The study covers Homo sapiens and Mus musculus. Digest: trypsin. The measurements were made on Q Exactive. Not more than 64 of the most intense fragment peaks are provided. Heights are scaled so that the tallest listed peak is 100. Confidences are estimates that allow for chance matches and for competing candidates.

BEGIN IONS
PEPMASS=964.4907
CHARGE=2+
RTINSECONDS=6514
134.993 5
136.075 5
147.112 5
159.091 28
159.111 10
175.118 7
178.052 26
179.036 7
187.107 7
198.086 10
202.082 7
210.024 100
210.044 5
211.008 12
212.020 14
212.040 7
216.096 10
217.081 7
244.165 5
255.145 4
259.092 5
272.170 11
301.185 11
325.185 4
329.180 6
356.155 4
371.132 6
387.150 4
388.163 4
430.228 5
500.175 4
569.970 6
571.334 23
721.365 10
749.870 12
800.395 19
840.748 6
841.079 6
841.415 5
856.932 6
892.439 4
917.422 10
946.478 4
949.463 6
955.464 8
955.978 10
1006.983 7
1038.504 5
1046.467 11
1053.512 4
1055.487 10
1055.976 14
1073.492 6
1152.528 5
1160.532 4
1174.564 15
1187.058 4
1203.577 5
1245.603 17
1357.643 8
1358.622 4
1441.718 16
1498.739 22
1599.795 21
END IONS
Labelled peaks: 175.118 y1 | 272.170 y2 | 571.334 y4 | 917.422 y7 | 1046.467 y8 | 1174.564 y9 | 1245.603 y10 | 1441.718 y12 | 721.365 y12(2+) | 1498.739 y13 | 749.870 y13(2+) | 1599.795 y14 | 800.395 y14(2+) | 856.932 y15(2+) | 216.096 b3 | 329.180 b4 | 430.228 b5 | 1357.643 b14 | 255.145 y2-NH3 | 198.086 b3-H2O | 301.185 a4 | 955.464 p-H2O(2+) | 955.978 p-NH3(2+) | 325.185 GPVA internal | 159.091 immonium W
Suggested sequence: GSAITGPVAKEC[Carbamidomethyl]ADLWPR - 99%
Formula: C84H134N24O26S
Theoretical neutral mass: 1926.9622 Da
Precursor mass error: +2.4 ppm
Share of listed intensity explained: 46%
Bonds covered: 11 of 17
Protein: Large ribosomal subunit protein uL14 (RPL23, P62829)
Protein positions: 114-131
Neutral mass: 1926.967 Da
Order not fixed by the main ion series: G1-A3, P7-V8, C12-D14, L15-W16